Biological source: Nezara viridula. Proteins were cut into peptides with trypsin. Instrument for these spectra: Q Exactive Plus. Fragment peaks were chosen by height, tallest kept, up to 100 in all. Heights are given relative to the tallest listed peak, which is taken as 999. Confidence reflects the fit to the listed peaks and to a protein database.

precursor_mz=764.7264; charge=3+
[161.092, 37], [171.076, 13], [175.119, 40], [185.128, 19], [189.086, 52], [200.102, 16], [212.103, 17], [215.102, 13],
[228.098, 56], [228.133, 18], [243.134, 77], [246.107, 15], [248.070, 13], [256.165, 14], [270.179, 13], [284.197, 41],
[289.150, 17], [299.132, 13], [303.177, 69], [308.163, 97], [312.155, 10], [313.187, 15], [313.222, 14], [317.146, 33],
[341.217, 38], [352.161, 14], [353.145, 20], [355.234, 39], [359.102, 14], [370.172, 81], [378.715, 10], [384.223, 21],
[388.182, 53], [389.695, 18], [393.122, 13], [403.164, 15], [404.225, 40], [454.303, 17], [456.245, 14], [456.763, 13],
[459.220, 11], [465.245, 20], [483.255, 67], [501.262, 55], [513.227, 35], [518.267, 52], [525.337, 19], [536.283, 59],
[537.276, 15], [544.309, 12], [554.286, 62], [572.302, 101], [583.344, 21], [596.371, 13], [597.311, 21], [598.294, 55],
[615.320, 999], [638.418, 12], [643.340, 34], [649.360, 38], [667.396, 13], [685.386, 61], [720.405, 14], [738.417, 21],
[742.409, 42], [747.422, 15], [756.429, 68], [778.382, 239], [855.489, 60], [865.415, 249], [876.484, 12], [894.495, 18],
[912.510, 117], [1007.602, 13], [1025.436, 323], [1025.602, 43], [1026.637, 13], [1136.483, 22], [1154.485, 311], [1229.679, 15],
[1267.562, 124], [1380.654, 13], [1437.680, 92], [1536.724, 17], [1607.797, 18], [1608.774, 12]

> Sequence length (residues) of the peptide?
Residues: 23.

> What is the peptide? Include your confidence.
* STGAALAIAVGLLEC(+57.02)SYPNTGAR, 99%

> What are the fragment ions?
161.092 (a2) | 171.076 (b2-H2O) | 175.119 (y1) | 185.128 (int. AL) | 189.086 (b2) | 200.102 (int. GAA) | 212.103 (int. PN) | 228.098 (b3-H2O) | 228.133 (int. AVG) | 243.134 (int. LE) | 246.107 (b3) | 248.070 (int. C(+57.02)S) | 256.165 (int. AAL) | 270.179 (int. VGL) | 284.197 (int. IAV) | 289.150 (a4) | 299.132 (b4-H2O) | 303.177 (y3) | 308.163 (y6++) | 313.187 (int. GAAL) | 317.146 (b4) | 341.217 (int. IAVG) | 355.234 (int. AIAV) | 370.172 (b5-H2O) | 388.182 (b5) | 389.695 (y7++) | 403.164 (int. LEC(+57.02)) | 404.225 (y4) | 483.255 (b6-H2O) | 501.262 (b6) | 513.227 (y9++) | 518.267 (y5) | 544.309 (a7) | 554.286 (b7-H2O) | 572.302 (b7) | 597.311 (y6-H2O) | 598.294 (y6-NH3) | 615.320 (y6) | 685.386 (b8) | 738.417 (b9-H2O) | 756.429 (b9) | 778.382 (y7) | 855.489 (b10) | 865.415 (y8) | 894.495 (b11-H2O) | 912.510 (b11) | 1025.436 (y9) | 1025.602 (b12) | 1136.483 (y10-H2O) | 1154.485 (y10) | 1267.562 (y11) | 1380.654 (y12) | 1437.680 (y13) | 1607.797 (y15)

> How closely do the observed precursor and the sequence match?
Expected m/z 764.7266; deviation -0.3 ppm.

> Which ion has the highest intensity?
Ion: y6. m/z: 615.320. Corresponds to the last 6 residues (PNTGAR), charge 1+.

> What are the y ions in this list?
y1, y3, y4, y5, y6, y7, y8, y9, y10, y11, y12, y13 and y15.